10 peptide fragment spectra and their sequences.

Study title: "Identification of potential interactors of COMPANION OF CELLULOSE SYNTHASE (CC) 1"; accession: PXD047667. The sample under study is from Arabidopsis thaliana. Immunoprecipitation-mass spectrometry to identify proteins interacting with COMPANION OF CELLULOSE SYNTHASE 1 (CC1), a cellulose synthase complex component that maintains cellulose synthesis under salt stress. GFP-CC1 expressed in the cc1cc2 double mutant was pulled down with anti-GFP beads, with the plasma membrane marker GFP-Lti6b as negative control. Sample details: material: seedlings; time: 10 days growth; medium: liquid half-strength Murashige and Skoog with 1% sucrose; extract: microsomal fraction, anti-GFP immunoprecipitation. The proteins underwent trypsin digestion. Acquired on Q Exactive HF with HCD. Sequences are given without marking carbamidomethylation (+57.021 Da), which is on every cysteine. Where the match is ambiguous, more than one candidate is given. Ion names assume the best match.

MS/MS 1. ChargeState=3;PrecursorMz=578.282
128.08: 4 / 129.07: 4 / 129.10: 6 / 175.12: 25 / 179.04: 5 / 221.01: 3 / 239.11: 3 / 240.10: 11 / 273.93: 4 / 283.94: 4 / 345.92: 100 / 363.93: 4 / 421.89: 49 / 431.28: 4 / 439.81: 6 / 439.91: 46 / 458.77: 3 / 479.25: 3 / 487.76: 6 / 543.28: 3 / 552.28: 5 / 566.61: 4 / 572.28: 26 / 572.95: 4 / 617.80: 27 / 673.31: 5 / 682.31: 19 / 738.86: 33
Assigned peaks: 175.12 = y1 | 239.11 = b2-H2O | 240.10 = b2-NH3 | 431.28 = y3 | 479.25 = y7-NH3 2+ | 487.76 = y7 2+ | 543.28 = y4-NH3 | 552.28 = y8 2+ | 572.28 = parent-H2O 3+ | 617.80 = y9 2+ | 673.31 = y10-H2O 2+ | 682.31 = y10 2+ | 738.86 = y11 2+
Proposed peptide: QQLEMEREEEQKR (0.99)
Elemental formula: C69H117N23O27S
Calculated monoisotopic mass: 1731.8210 Da
Observed mass: 1731.824 Da

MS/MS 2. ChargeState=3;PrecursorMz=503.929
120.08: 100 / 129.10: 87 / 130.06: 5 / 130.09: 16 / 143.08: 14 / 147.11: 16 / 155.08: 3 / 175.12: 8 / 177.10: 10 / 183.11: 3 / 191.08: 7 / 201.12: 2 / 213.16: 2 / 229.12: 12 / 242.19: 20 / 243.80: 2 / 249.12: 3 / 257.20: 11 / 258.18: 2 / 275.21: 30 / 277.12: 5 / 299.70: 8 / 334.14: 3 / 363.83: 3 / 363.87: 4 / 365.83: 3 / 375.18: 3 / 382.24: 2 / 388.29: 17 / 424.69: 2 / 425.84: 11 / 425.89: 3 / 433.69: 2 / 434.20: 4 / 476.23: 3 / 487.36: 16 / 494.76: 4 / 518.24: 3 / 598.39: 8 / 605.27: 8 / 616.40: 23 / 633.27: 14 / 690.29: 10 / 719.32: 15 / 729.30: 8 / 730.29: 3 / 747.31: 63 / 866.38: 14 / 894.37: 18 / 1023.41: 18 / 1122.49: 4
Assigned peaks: 120.08 = imm(F) | 129.10 = y1-H2O | 130.09 = y1-NH3 | 147.11 = y1 | 191.08 = a2 | 201.12 = internal-EV-CO | 213.16 = internal-VI | 229.12 = internal-EV | 242.19 = internal-IK | 249.12 = internal-FE-CO | 257.20 = y2-H2O | 258.18 = y2-NH3 | 275.21 = y2 | 277.12 = internal-FE | 299.70 = y5-H2O 2+ | 334.14 = internal-GFE | 375.18 = b3 | 382.24 = y6 2+ | 388.29 = y3 | 487.36 = y4 | 598.39 = y5-H2O | 605.27 = a5 | 616.40 = y5 | 633.27 = b5 | 690.29 = b6 | 719.32 = a7 | 729.30 = b7-H2O | 730.29 = b7-NH3 | 747.31 = b7 | 866.38 = a8 | 894.37 = b8 | 1023.41 = b9 | 1122.49 = b10
Proposed peptide: SMREEGGFEVIKK (0.99)
Elemental formula: C65H108N18O21S
Calculated monoisotopic mass: 1508.7657 Da
Observed mass: 1508.765 Da

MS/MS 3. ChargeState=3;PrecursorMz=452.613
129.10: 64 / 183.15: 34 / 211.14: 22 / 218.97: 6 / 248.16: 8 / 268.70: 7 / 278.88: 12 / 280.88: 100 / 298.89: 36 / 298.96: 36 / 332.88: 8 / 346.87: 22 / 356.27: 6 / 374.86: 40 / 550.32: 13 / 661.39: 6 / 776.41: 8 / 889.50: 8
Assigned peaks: 129.10 = b2 2+ | 248.16 = y2 | 550.32 = y10 2+ | 661.39 = y6 | 776.41 = y7 | 889.50 = y8
Proposed peptide: KKPLLDGEKVTK (0.90)
Elemental formula: C61H110N16O18
Calculated monoisotopic mass: 1354.8184 Da
Observed mass: 1354.817 Da

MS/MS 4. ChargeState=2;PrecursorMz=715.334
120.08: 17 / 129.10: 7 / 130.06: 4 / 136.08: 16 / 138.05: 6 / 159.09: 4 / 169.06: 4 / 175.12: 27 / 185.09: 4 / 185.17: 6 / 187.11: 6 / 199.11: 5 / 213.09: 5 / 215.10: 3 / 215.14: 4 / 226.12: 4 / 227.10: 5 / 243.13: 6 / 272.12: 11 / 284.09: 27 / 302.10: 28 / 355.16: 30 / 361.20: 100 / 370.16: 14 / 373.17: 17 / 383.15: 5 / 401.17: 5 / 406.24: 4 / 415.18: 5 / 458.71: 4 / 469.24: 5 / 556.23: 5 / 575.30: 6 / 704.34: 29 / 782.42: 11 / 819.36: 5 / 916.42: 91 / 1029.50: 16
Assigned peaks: 159.09 = imm(W) | 169.06 = b2-H2O | 175.12 = y1 | 185.09 = internal-PD-CO | 187.11 = internal-DV-CO | 213.09 = internal-PD | 215.10 = internal-DV | 272.12 = internal-GDV | 284.09 = b3-H2O | 302.10 = b3 | 361.20 = y2 | 373.17 = a4 | 383.15 = b4-H2O | 401.17 = b4 | 458.71 = y7 2+ | 556.23 = internal-PDEVD | 575.30 = y4 | 704.34 = y5 | 819.36 = y6 | 916.42 = y7 | 1029.50 = y8
Proposed peptide: EGDVLPDEVDWR (0.99)
Elemental formula: C62H92N16O23
Calculated monoisotopic mass: 1428.6521 Da
Observed mass: 1428.653 Da

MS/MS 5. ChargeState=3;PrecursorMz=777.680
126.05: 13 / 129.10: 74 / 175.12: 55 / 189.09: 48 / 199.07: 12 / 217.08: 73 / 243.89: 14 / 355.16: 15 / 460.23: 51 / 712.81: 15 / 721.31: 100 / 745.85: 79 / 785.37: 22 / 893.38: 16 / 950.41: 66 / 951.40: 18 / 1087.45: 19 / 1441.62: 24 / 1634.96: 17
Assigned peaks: 175.12 = y1 | 189.09 = a2 | 199.07 = b2-H2O | 217.08 = b2 | 355.16 = internal-PEQ | 460.23 = y5 | 712.81 = y15-NH3 2+ | 721.31 = y15 2+ | 785.37 = y16 2+ | 893.38 = y10 | 950.41 = y11 | 1087.45 = y12 | 1441.62 = y15
Proposed peptide: SESEETVKPEQHGGGFGDNGGGR (0.90)
Elemental formula: C94H143N31O39
Calculated monoisotopic mass: 2330.0159 Da
Observed mass: 2330.018 Da

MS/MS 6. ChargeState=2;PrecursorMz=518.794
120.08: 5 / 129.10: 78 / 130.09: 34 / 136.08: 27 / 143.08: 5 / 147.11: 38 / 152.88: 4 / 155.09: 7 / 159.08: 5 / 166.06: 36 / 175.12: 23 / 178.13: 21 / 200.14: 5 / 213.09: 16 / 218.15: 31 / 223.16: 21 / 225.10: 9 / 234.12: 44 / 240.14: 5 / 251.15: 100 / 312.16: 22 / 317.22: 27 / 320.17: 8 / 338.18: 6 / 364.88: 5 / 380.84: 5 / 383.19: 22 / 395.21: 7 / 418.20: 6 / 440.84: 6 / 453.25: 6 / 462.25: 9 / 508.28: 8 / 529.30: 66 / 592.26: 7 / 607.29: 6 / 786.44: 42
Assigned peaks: 129.10 = y1-H2O | 130.09 = y1-NH3 | 147.11 = y1 | 159.08 = internal-SA | 200.14 = y2-H2O | 213.09 = internal-PD | 218.15 = y2 | 223.16 = a2 | 225.10 = internal-HS | 251.15 = b2 | 312.16 = internal-VPD | 317.22 = y3 | 320.17 = b3-H2O | 338.18 = b3 | 383.19 = internal-AVPD | 395.21 = internal-HSAV | 453.25 = y9-H2O 2+ | 462.25 = y9 2+ | 508.28 = b5 | 529.30 = y5 | 786.44 = y8
Proposed peptide: LHSAVPDVAK (0.99)
Elemental formula: C46H77N13O14
Calculated monoisotopic mass: 1035.5713 Da
Observed mass: 1035.573 Da

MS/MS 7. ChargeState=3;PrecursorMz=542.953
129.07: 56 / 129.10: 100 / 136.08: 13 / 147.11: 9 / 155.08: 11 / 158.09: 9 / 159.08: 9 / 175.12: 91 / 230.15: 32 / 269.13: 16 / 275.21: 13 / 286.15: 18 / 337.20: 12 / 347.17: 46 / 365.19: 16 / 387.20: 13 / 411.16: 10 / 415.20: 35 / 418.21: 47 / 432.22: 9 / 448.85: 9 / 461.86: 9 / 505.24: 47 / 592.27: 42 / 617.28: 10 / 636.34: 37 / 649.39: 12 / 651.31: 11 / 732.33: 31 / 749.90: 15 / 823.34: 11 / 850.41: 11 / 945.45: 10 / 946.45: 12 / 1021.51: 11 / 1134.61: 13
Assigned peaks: 129.07 = b2 | 129.10 = y1-H2O | 147.11 = y1 | 275.21 = y2 | 365.19 = internal-AGVH | 636.34 = y11 2+ | 649.39 = y6 | 749.90 = y14 2+ | 850.41 = b9 | 1021.51 = y9 | 1134.61 = y10
Proposed peptide: GAAGVHIEDQSSVTKK (0.99)
Elemental formula: C68H115N21O25
Calculated monoisotopic mass: 1625.8373 Da
Observed mass: 1625.837 Da

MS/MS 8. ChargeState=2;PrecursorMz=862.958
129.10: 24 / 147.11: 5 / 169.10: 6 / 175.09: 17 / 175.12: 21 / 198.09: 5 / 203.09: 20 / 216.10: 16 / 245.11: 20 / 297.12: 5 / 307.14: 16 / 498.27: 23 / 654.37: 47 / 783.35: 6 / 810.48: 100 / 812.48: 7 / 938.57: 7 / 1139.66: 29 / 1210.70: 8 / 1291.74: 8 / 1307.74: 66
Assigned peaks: 169.10 = internal-PA | 175.09 = a2 | 175.12 = y1 | 198.09 = internal-SQ-H2O | 203.09 = b2 | 216.10 = internal-SQ | 498.27 = internal-PAGGSK | 654.37 = y13 2+ | 810.48 = y7 | 938.57 = y8 | 1139.66 = y11 | 1210.70 = y12 | 1307.74 = y13
Proposed peptide: MASQPAGGSKPPTVQIR (0.90)
Elemental formula: C73H125N23O23S
Calculated monoisotopic mass: 1723.9039 Da
Observed mass: 1723.901 Da

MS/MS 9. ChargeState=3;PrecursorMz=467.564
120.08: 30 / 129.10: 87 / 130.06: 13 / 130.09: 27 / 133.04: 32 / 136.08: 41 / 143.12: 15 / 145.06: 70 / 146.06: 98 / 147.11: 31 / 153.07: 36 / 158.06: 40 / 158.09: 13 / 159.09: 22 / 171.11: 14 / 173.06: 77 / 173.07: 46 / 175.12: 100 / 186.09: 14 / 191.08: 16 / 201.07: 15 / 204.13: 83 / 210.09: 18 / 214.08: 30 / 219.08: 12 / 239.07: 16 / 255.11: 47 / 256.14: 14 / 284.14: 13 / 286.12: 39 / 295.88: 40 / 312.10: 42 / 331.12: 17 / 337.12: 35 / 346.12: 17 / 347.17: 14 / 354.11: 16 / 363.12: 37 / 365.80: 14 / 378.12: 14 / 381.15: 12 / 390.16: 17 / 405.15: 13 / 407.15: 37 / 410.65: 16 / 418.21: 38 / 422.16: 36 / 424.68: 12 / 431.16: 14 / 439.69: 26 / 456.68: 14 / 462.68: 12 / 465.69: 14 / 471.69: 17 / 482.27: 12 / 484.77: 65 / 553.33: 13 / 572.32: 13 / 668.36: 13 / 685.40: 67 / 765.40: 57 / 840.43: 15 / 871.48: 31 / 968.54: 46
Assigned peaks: 129.10 = y1-H2O | 130.09 = y1-NH3 | 133.04 = imm(C(cam)) | 147.11 = y1 | 159.09 = imm(W) | 204.13 = y2 | 255.11 = b3-H2O | 482.27 = internal-LRPD | 484.77 = y8 2+ | 553.33 = internal-PWLR | 572.32 = y5 | 685.40 = y6 | 871.48 = y7 | 968.54 = y8
Proposed peptide: NGTCPWLRPDGK (0.99)
Elemental formula: C60H93N19O18S
Calculated monoisotopic mass: 1399.6667 Da
Protein match: S-adenosylmethionine synthase 4 (METK4, Q9LUT2)
Location: 158-169
Observed mass: 1399.670 Da

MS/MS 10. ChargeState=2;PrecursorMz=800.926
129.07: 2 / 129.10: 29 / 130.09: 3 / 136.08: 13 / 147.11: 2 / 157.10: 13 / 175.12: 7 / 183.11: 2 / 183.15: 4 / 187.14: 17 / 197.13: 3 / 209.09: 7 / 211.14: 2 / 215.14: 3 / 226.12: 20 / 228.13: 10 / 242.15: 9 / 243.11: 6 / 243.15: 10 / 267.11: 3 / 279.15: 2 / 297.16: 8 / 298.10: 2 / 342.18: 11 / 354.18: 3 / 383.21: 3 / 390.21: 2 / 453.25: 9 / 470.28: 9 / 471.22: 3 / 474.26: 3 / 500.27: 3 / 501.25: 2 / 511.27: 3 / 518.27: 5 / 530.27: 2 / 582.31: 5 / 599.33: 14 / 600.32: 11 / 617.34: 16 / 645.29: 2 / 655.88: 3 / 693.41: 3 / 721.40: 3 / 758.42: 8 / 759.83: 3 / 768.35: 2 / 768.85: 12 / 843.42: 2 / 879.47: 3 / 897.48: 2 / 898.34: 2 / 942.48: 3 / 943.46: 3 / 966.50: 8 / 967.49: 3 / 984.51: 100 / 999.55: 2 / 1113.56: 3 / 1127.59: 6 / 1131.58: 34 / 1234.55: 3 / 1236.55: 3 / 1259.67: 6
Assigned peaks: 129.10 = y1-H2O | 130.09 = y1-NH3 | 136.08 = imm(Y) | 147.11 = y1 | 226.12 = b2-NH3 | 243.15 = b2 | 267.11 = internal-HE | 297.16 = b3-NH3 | 500.27 = b4 | 599.33 = y5-H2O | 600.32 = y5-NH3 | 617.34 = y5 | 966.50 = b8-H2O | 967.49 = b8-NH3 | 984.51 = b8 | 1113.56 = b9
Proposed peptide: KNAWALYHELLDK (0.85)
Elemental formula: C75H113N19O20
Calculated monoisotopic mass: 1599.8409 Da
Observed mass: 1599.837 Da